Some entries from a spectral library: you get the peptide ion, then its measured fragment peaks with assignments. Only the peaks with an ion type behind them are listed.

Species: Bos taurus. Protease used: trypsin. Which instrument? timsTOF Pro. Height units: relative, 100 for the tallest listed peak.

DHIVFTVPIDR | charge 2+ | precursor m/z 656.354
m/z=253.096, I=47 [b2];
m/z=366.177, I=100 [b3];
m/z=465.253, I=11 [b4];
m/z=500.286, I=42 [y4];
m/z=598.844, I=20 [y10^2];
m/z=599.349, I=23 [y5];
m/z=612.321, I=44 [b5];
m/z=647.351, I=42 [precursor-H2O^2];
m/z=647.844, I=26 [precursor-NH3^2];
m/z=700.401, I=32 [y6];
m/z=794.419, I=9 [b7-H2O];
m/z=847.466, I=71 [y7];
m/z=946.531, I=100 [y8];
m/z=1059.610, I=32 [y9]
Chance of being right: 99%

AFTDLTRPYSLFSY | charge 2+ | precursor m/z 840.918
m/z=219.116, I=38 [b2];
m/z=416.182, I=43 [y3];
m/z=548.276, I=35 [b5];
m/z=567.793, I=28 [b10-H2O^2];
m/z=576.789, I=35 [b10^2];
m/z=624.326, I=59 [b11-H2O^2];
m/z=624.831, I=68 [b11-NH3^2];
m/z=706.867, I=75 [b12^2];
m/z=750.387, I=22 [b13^2];
m/z=805.426, I=100 [b7];
m/z=831.909, I=70 [precursor-H2O^2];
m/z=876.429, I=22 [y7];
m/z=1133.561, I=20 [y9];
m/z=1134.545, I=23 [b10-H2O]
Chance of being right: 95%